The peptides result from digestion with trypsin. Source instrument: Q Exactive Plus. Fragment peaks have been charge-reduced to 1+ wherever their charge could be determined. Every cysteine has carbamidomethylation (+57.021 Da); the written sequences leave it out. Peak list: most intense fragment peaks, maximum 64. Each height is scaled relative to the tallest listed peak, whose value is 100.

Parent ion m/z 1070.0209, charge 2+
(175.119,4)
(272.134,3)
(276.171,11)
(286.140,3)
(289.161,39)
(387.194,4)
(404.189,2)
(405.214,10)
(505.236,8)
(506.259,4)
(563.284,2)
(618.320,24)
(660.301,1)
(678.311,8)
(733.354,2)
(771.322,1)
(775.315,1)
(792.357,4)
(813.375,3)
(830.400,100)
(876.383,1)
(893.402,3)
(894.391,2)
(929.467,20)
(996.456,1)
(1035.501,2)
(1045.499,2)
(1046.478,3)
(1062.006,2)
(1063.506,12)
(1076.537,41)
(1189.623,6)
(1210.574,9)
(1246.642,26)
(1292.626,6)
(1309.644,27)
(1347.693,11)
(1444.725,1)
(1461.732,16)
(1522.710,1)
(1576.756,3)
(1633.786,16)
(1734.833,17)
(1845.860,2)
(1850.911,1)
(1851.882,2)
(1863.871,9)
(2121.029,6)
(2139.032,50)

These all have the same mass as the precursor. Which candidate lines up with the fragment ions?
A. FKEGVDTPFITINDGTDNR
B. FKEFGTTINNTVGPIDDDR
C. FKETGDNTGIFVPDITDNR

Select C (FKETGDNTGIFVPDITDNR). How many b and y ions match? 10 for A, 5 for B and 27 for C.

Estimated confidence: secure, 99%
Assignments: 175.12 (y1) | 272.13 (y2-NH3) | 276.17 (b2) | 289.16 (y2) | 404.19 (y3) | 405.21 (b3) | 505.24 (y4) | 506.26 (b4) | 563.28 (b5) | 618.32 (y5) | 660.30 (b6-H2O) | 678.31 (b6) | 733.35 (y6) | 792.36 (b7) | 813.38 (y7-NH3) | 830.40 (y7) | 893.40 (b8) | 929.47 (y8) | 1045.50 (b10-H2O) | 1046.48 (b10-NH3) | 1063.51 (b10) | 1076.54 (y9) | 1189.62 (y10) | 1210.57 (b11) | 1246.64 (y11) | 1292.63 (b12-NH3) | 1309.64 (b12) | 1347.69 (y12) | 1461.73 (y13) | 1576.76 (y14) | 1633.79 (y15) | 1734.83 (y16) | 1845.86 (y17-H2O) | 1863.87 (y17) | 2139.03 (precursor)